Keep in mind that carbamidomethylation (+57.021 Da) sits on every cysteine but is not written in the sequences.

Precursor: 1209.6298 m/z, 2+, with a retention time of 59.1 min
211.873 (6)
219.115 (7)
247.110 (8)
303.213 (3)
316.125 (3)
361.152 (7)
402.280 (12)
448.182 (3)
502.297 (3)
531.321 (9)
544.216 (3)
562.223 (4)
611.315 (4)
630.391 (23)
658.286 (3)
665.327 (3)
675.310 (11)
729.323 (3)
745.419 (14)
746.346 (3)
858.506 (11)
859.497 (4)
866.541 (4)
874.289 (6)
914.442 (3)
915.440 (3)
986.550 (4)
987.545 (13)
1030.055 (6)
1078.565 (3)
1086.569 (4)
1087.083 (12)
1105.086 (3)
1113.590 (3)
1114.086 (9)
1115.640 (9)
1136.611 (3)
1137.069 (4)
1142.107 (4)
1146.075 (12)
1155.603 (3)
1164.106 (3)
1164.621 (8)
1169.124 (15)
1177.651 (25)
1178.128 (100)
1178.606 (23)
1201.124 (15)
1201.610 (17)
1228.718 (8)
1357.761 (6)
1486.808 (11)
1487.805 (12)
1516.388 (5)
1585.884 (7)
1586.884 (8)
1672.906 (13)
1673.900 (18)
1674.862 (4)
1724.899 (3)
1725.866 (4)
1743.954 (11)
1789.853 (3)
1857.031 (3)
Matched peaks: 303.213 [y2 +RK] | 402.280 [y3 +V] | 531.321 [y4 +E] | 630.391 [y5 +V] | 745.419 [y6 +D] | 858.506 [y7 +I] | 987.545 [y8 +E] | 1115.640 [y9 +K] | 1228.718 [y10 +L] | 1357.761 [y11 +E] | 1486.808 [y12 +E] | 1585.884 [y13 +V] | 1672.906 [y14 +S] | 1743.954 [y15 +A] | 1857.031 [y16 +L] | 1086.569 [y19 2+ +NSN] | 247.110 [b2 +M(ox)V] | 361.152 [b3 +N] | 448.182 [b4 +S] | 562.223 [b5 +N] | 675.310 [b6 +L] | 746.346 [b7 +A] | 544.216 [b5-H2O] | 611.315 [b6-CH4SO] | 658.286 [b6-NH3] | 729.323 [b7-NH3] | 914.442 [b9-H2O] | 219.115 [a2] | 1201.124 [parent-NH3 2+] | 316.125 [NSN internal] | 859.497 [y7 isotope] | 915.440 [b9-H2O isotope] | 1201.610 [parent-NH3 2+ isotope] | 1487.805 [y12 isotope] | 1586.884 [y13 isotope] | 1673.900 [y14 isotope]
Suggested sequence: M(ox)VNSNLASVEELKEIDVEVRK (confident)
Molecular formula: C102H176N28O37S
Share of listed intensity explained: 51%
Cleavages seen: 18 of 20
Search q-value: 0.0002
Measured neutral mass: 2417.245 Da

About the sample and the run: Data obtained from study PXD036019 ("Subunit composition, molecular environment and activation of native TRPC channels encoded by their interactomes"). The study covers Mus musculus and Rattus norvegicus. The digestion used trypsin.